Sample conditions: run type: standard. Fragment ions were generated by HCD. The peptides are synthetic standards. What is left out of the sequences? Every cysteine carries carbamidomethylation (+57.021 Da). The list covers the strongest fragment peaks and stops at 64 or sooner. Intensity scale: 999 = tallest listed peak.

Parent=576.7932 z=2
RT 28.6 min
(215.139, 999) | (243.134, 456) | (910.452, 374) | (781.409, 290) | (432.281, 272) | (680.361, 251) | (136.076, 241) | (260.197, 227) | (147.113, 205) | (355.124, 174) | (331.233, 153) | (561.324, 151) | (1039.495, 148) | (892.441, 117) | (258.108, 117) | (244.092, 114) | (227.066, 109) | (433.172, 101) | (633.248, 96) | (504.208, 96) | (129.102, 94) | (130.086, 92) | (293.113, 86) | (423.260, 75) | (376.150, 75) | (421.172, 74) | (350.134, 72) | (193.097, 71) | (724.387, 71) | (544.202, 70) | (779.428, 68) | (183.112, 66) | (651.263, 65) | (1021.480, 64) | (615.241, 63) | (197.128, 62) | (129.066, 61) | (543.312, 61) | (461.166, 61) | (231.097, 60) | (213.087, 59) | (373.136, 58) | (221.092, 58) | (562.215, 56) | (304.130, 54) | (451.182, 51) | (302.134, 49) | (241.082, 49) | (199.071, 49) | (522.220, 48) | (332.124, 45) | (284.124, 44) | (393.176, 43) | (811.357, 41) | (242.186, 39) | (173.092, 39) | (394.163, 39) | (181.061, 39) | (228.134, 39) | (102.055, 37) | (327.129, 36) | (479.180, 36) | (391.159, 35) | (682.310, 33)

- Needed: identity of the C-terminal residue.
  Lysine [K].

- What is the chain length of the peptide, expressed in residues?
  Its length is 10 residues.

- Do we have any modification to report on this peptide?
  No.

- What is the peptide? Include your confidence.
  LEEGYETALK, almost certain

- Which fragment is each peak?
  * 147.113 = y1
* 260.197 = y2
* 331.233 = y3
* 432.281 = y4
* 561.324 = y5
* 724.387 = y6
* 781.409 = y7
* 910.452 = y8
* 1039.495 = y9
* 243.134 = b2
* 129.102 = y1-H2O
* 130.086 = y1-NH3
* 242.186 = y2-H2O
* 543.312 = y5-H2O
* 892.441 = y8-H2O
* 1021.480 = y9-H2O
* 215.139 = a2
* 173.092 = internal TA
* 193.097 = internal GY-CO
* 213.087 = internal ET-H2O
* 221.092 = internal GY
* 231.097 = internal ET
* 284.124 = internal ETA-H2O
* 293.113 = internal YE
* 302.134 = internal ETA
* 332.124 = internal EGY-H2O
* 350.134 = internal EGY
* 376.150 = internal YET-H2O
* 394.163 = internal YET
* 451.182 = internal GYET
* 479.180 = internal EEGY
* 102.055 = imm. E
* 136.076 = imm. Y

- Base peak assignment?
  m/z 215.139 corresponds to a2, i.e. the first 2 residues (LE), charge 1+, minus CO.